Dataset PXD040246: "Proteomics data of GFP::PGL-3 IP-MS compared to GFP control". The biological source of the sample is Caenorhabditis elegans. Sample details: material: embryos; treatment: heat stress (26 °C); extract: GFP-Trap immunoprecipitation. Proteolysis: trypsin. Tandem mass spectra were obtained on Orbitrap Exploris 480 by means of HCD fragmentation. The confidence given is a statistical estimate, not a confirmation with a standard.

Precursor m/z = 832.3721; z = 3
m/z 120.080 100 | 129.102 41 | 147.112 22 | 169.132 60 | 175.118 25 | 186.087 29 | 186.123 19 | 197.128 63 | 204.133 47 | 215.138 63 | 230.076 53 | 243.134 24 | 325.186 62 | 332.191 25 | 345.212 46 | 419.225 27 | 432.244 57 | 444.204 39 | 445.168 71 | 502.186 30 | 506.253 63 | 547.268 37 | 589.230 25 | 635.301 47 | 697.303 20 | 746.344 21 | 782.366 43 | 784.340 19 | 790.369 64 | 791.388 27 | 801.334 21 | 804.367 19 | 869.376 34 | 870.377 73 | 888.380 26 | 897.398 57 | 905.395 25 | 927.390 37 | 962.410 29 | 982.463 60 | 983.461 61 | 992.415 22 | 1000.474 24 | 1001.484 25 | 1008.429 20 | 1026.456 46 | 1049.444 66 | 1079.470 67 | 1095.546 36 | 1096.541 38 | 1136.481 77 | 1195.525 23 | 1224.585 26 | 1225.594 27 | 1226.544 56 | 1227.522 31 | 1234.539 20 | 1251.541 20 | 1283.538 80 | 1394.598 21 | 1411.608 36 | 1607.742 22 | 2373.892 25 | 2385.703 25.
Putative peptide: NDNTPSTASPVQFSSD(+57.02)GWDSPTK
ID confidence: 70%
Other candidates: something unlisted 30%
Observed mass: 2494.094 Da
Ions assigned:
m/z 120.080 100 = F immonium | 129.102 41 = y1-H2O | 147.112 22 = y1 | 169.132 60 = unknown | 175.118 25 = unknown | 186.087 29 = unknown | 186.123 19 = unknown | 197.128 63 = unknown | 204.133 47 = unknown | 215.138 63 = unknown | 230.076 53 = b2 | 243.134 24 = unknown | 325.186 62 = internal PVQ | 332.191 25 = unknown | 345.212 46 = y3 | 419.225 27 = unknown | 432.244 57 = y4 | 444.204 39 = internal PSTAS | 445.168 71 = b4 | 502.186 30 = unknown | 506.253 63 = unknown | 547.268 37 = y5 | 589.230 25 = unknown | 635.301 47 = unknown | 697.303 20 = y12-H2O^2+ | 746.344 21 = unknown | 782.366 43 = unknown | 784.340 19 = unknown | 790.369 64 = y7 | 791.388 27 = unknown | 801.334 21 = b8 | 804.367 19 = y14^2+ | 869.376 34 = unknown | 870.377 73 = unknown | 888.380 26 = unknown | 897.398 57 = unknown | 905.395 25 = unknown | 927.390 37 = unknown | 962.410 29 = y8 | 982.463 60 = unknown | 983.461 61 = unknown | 992.415 22 = unknown | 1000.474 24 = unknown | 1001.484 25 = unknown | 1008.429 20 = unknown | 1026.456 46 = unknown | 1049.444 66 = y9 | 1079.470 67 = unknown | 1095.546 36 = unknown | 1096.541 38 = unknown | 1136.481 77 = y10 | 1195.525 23 = b12-NH3 | 1224.585 26 = unknown | 1225.594 27 = unknown | 1226.544 56 = unknown | 1227.522 31 = unknown | 1234.539 20 = unknown | 1251.541 20 = unknown | 1283.538 80 = y11 | 1394.598 21 = unknown | 1411.608 36 = y12 | 1607.742 22 = y14 | 2373.892 25 = unknown | 2385.703 25 = unknown.